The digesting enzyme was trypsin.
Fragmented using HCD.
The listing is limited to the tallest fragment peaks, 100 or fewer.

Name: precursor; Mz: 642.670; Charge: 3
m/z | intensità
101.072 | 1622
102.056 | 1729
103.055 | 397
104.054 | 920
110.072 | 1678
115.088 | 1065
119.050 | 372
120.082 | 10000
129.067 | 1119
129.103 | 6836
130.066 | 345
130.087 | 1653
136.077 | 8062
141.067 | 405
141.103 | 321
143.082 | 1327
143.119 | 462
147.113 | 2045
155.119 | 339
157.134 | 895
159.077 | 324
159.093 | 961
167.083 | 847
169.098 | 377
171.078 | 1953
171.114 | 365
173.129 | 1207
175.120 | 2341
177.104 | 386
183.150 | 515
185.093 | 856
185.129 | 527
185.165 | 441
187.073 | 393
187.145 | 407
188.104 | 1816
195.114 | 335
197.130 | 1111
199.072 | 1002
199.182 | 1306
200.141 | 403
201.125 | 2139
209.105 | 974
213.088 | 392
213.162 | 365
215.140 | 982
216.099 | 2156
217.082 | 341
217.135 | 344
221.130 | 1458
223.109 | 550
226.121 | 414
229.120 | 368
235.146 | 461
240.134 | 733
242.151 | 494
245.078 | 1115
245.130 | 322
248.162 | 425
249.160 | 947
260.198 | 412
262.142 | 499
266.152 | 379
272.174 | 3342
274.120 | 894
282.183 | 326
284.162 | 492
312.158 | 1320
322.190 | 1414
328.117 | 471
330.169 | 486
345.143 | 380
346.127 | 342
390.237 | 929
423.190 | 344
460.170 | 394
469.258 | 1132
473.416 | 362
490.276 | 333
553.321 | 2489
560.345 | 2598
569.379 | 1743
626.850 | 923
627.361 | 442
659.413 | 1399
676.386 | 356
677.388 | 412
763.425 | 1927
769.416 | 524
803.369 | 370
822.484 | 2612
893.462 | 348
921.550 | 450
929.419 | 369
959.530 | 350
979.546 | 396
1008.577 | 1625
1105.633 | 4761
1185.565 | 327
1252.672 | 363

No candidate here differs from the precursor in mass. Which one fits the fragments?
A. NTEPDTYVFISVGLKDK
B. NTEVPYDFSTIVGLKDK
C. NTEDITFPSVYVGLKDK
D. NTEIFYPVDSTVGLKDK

The answer is C, NTEDITFPSVYVGLKDK. b and y ions matched: 7 for A, 7 for B, 14 for C and 7 for D.

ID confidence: almost certain, 99%
Matched peaks: 147.113 is y1, 262.142 is y2, 390.237 is y3, 560.345 is y5, 659.413 is y6, 822.484 is y7, 921.550 is y8, 1008.577 is y9, 1105.633 is y10, 553.321 is y10(2+), 626.850 is y11(2+), 216.099 is b2, 345.143 is b3, 460.170 is b4, 129.103 is y1-H2O, 130.087 is y1-NH3, 199.072 is b2-NH3, 328.117 is b3-NH3, 803.369 is b7-H2O, 188.104 is a2, 143.119 is internal GL-CO, 167.083 is internal PS-H2O, 171.114 is internal GL, 185.093 is internal PS, 187.145 is internal IT-CO, 197.130 is internal IT-H2O, 201.125 is internal DI-CO, 215.140 is internal IT, 217.082 is internal ED-CO, 217.135 is internal FP-CO, 229.120 is internal DI, 245.078 is internal ED, 245.130 is internal FP, 266.152 is internal PSV-H2O, 284.162 is internal PSV, 312.158 is internal DIT-H2O, 330.169 is internal DIT, 346.127 is internal TED, 102.056 is E immonium, 120.082 is F immonium, 136.077 is Y immonium